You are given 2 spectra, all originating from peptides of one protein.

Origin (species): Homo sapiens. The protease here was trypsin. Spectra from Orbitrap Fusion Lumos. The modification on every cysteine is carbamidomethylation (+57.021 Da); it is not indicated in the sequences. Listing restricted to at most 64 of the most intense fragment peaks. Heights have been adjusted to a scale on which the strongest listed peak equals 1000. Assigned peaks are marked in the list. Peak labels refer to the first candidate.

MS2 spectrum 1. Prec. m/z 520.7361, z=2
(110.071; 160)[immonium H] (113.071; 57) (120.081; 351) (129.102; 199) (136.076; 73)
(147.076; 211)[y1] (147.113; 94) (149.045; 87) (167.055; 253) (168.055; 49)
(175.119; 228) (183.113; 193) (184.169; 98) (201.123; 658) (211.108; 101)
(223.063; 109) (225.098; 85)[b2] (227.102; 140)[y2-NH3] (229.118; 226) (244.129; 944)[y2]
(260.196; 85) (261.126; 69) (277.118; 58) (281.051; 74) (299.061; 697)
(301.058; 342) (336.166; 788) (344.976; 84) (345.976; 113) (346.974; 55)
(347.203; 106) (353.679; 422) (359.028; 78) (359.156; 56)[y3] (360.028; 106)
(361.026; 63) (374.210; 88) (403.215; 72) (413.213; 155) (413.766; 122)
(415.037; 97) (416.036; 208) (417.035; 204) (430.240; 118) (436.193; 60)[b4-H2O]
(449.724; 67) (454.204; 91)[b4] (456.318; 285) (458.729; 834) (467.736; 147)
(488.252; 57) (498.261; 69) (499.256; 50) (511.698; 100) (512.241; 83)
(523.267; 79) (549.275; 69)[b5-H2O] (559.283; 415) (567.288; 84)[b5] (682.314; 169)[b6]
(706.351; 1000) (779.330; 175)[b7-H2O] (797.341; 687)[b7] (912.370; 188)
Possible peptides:
1. HSQTIDDPQ (confidence 0.99)

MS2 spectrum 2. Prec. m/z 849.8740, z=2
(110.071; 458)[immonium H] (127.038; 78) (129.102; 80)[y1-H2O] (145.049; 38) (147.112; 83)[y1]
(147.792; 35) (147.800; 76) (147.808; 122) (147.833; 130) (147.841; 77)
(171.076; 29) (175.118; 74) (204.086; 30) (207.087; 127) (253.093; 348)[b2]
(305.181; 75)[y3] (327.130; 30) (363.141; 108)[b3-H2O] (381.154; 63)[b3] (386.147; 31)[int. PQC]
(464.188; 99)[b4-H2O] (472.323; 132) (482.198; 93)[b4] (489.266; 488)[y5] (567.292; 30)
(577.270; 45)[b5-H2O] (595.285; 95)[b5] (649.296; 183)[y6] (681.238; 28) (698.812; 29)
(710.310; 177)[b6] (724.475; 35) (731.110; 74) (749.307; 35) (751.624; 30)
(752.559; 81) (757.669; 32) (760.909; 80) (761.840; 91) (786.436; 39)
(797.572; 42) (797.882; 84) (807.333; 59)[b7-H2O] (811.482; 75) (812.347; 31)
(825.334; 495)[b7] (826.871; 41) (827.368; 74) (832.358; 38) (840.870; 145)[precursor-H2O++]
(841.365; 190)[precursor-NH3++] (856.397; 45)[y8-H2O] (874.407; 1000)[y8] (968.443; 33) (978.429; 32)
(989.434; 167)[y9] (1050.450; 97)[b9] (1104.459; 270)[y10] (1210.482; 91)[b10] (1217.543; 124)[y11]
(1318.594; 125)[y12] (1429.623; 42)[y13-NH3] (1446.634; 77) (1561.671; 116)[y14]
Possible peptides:
1. HS[+27.9949]QTIDDPQCPSGTK (confidence 0.90)

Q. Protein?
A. Collagen alpha-1(IV) chain (COL4A1, P02462).